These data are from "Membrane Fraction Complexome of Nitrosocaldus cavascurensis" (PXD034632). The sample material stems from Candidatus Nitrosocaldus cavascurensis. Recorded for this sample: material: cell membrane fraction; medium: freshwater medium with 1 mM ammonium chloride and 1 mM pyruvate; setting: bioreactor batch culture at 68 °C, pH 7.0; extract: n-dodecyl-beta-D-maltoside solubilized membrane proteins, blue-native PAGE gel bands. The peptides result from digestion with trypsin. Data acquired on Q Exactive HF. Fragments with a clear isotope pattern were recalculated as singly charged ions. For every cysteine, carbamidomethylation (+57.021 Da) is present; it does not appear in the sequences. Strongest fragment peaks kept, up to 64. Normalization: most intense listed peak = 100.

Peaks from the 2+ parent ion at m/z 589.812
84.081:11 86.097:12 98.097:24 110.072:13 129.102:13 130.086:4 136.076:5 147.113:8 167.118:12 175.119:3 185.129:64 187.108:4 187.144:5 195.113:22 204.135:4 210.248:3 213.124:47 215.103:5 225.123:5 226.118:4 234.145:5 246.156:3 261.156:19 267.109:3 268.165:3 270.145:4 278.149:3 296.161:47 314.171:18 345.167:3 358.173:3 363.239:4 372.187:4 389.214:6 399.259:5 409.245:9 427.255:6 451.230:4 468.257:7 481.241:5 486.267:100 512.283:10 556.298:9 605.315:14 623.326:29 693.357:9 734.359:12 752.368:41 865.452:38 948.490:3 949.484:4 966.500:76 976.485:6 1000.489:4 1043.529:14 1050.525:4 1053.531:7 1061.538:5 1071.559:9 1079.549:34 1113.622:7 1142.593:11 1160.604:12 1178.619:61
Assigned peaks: y5 486.267, y9 966.500, a2 185.129, prec 1178.619, b2 213.124, b3-H2O 296.161, y7 752.368, y8 865.452, y6 623.326, a1 98.097, b2-H2O 195.113, y3 261.156, b3 314.171, imm. H 110.072, y1-H2O 129.102, y7-H2O 734.359, imm. L/I 86.097, imm. K-NH3 84.081, b6 693.357, b4-H2O 409.245, b5 556.298, y1 147.113, y10 1053.531, y4 389.214, b4 427.255, int. TIEH 481.241, a4 399.259, y2-NH3 187.108, y4-NH3 372.187, y2 204.135, int. PQ 226.118, y1-NH3 130.086, y9-H2O 948.490, int. EH 267.109
Putative peptide: (+26.02)-VSTIEHPQGGK, medium
Observed mass: 1177.609 Da